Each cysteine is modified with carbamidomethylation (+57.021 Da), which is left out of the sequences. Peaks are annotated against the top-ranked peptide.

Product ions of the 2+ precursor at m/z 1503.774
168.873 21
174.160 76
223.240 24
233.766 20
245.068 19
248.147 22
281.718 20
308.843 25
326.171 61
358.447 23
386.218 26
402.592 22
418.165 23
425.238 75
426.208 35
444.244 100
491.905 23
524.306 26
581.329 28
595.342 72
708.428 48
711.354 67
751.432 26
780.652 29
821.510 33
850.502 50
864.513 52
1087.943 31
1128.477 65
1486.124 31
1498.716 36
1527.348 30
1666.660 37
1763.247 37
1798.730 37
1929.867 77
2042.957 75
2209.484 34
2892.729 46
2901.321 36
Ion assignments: {"444.24": "y4", "1128.48": "y10", "1498.72": "y14", "1929.87": "y18", "2042.96": "y19", "581.33": "b6", "850.50": "b9", "326.17": "int PID", "425.24": "int VPID", "524.31": "int PIDVV", "595.34": "int PIDVVA"}
Sequence: VGVPIDVVALINDTTGTLVASM[Oxidation]YTDPEAK picked at isotope +1 (highly likely)
Mods: oxidation on M22 | Bond coverage: 7 of 28 | Taxon: Candida albicans | Precursor neutral mass: 3005.533 Da (M+1 peak) | Stretches of unproven order: V1-D6, V7-A9, N12-T15, G16-V19, A20-D25, P26-K29

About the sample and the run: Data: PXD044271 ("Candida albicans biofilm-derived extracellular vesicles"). The analysed material came from Candida albicans. Sample conditions: strain: SC5314; material: biofilm-derived extracellular vesicles; medium: RPMI 1640 with HEPES; time: 48 h biofilm growth. Enzymatic digestion was performed using trypsin. Acquisition was done on Q Exactive HF.